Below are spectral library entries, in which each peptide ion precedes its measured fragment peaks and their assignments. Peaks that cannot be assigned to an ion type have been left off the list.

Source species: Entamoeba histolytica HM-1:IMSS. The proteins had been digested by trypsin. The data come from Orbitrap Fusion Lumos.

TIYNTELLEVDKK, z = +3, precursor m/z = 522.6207
187.14 100 a2
197.13 4 b2-H2O
215.14 19 b2
216.10 6 int. NT
231.10 3 int. TE
243.13 9 int. EL
244.13 5 int. DK
275.21 14 y2
278.11 13 int. YN
344.18 3 int. TEL
361.15 3 int. YNT-H2O
379.16 4 int. YNT
390.23 6 y3
489.30 7 y4
586.32 3 y10-NH3²⁺
600.34 3 y5-H2O
618.35 12 y5
676.36 4 y11²⁺
676.86 5 y11²⁺ iso1
731.43 14 y6
844.51 12 y7
973.56 7 y8
1074.60 13 y9
1188.65 4 y10
Assignment confidence: 0.99

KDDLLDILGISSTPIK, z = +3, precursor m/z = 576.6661
357.25 55 y3
545.33 15 y5
585.33 13 b5
632.36 79 y6
700.35 74 b6
802.47 100 y8
813.44 65 b7
983.53 17 b9
Assignment confidence: 0.99

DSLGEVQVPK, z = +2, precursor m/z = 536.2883
129.10 36 y1-H2O
130.09 12 y1-NH3
147.11 28 y1
175.07 32 a2
185.06 8 b2-H2O
203.07 31 b2
226.16 10 y2-H2O
244.17 80 y2
286.14 16 int. GEV
298.14 22 b3-H2O
300.16 6 int. LGE
343.23 16 y3
357.18 6 int. EVQ
414.20 22 int. GEVQ
471.29 7 y4
570.36 19 y5
699.40 11 y6
756.42 100 y7
869.51 9 y8
Assignment confidence: 0.99

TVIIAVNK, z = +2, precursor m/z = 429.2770
129.10 33 y1-H2O
130.09 10 y1-NH3
147.11 18 y1
173.13 100 a2
201.12 35 b2
244.13 4 y2-NH3
261.16 21 y2
298.21 14 int. IIA
360.22 11 y3
431.26 24 y4
544.34 17 y5
657.43 33 y6
Assignment confidence: 0.99

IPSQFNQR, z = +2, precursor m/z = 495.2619
112.09 1 imm(R-NH3)
120.08 4 imm(F)
157.10 13 int. PS-CO
158.09 2 y1-NH3
167.08 2 int. PS-H2O
175.12 9 y1
183.15 10 a2
185.09 15 int. PS
211.14 7 b2
216.10 3 int. SQ
286.15 1 y2-NH3
295.14 7 int. PSQ-H2O
298.18 1 b3
303.18 3 y2
313.15 4 int. PSQ
346.68 2 y5²⁺
390.20 1 y6²⁺
400.19 2 y3-NH3
417.22 8 y3
429.71 4 y7-H2O²⁺
430.21 10 y7-NH3²⁺
438.72 86 y7²⁺
460.22 1 int. PSQF
486.26 2 p-H2O²⁺
547.26 2 y4-NH3
564.29 28 y4
675.32 6 y5-NH3
692.35 32 y5
761.37 5 y6-H2O
762.35 7 y6-NH3
779.38 100 y6
859.41 2 y7-NH3
876.43 49 y7
Assignment confidence: 0.99